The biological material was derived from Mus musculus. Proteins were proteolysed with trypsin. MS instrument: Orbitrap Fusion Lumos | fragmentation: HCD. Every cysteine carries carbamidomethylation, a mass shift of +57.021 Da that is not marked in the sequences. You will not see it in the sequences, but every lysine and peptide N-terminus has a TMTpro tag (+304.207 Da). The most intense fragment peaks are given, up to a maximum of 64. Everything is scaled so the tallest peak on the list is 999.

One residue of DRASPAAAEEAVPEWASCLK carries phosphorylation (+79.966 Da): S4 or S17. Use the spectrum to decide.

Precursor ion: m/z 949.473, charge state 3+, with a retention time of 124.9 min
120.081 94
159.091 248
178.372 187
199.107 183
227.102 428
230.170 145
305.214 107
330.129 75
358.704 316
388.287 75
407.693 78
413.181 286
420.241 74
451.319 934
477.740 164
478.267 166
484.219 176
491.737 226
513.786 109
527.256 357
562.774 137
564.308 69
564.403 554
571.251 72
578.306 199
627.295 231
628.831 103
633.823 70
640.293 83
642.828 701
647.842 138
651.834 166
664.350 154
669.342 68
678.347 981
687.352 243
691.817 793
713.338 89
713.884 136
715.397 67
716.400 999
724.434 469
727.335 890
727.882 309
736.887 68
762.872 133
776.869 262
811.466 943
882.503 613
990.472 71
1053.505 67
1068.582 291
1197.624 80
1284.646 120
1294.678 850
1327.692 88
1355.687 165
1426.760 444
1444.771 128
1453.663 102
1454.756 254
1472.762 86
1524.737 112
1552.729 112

On the basis of b11²⁺ at 727.335, y4 at 811.466 and y8 at 1294.678, the site that fits is S4, not S17. Site assignment: S4 (DRAS(ph)PAAAEEAVPEWASCLK).

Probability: 99%
Interpreted peaks: 451.319: y1; 564.403: y2; 724.434: y3; 811.466: y4; 882.503: y5; 1068.582: y6; 1197.624: y7; 1294.678: y8; 647.842: y8²⁺; 420.241: b1; 407.693: b4²⁺; 491.737: b6²⁺; 1053.505: b7; 527.256: b7²⁺; 562.774: b8²⁺; 627.295: b9²⁺; 691.817: b10²⁺; 1453.663: b11; 727.335: b11²⁺; 1552.729: b12; 776.869: b12²⁺; 716.400: b4-H3PO4; 358.704: b4-H3PO4²⁺; 478.267: b7-H3PO4²⁺; 513.786: b8-H3PO4²⁺; 578.306: b9-H3PO4²⁺; 1284.646: b10-H3PO4; 642.828: b10-H3PO4²⁺; 1355.687: b11-H3PO4; 678.347: b11-H3PO4²⁺; 1454.756: b12-H3PO4; 727.882: b12-H3PO4²⁺; 1524.737: a12; 199.107: int PE-CO; 227.102: int PE; 330.129: int AEE; 413.181: int PEW; 484.219: int PEWA; 571.251: int PEWAS; 159.091: immonium W; 305.214: whole tag